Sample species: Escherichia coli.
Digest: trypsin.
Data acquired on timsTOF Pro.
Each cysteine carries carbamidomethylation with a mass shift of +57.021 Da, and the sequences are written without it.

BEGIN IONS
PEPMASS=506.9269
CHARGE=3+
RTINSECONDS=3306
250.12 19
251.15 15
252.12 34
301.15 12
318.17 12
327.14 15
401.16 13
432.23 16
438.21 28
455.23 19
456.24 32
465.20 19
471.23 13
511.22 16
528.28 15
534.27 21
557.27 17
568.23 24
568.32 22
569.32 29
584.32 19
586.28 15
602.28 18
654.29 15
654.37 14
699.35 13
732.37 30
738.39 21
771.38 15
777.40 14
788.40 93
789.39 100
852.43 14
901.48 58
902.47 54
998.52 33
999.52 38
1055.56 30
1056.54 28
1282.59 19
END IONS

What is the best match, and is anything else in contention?
#1 SVNYGPLGYIHNGK | firm

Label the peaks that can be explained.
* 318.17 = y3
* 455.23 = y4
* 568.32 = y5
* 901.48 = y8
* 1055.56 = y10
* 528.28 = y10++
* 438.21 = y4-NH3
* 771.38 = y7-NH3
* 471.23 = int GYIH

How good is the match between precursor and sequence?
The calculated m/z is 506.9282, so the error is -2.5 ppm.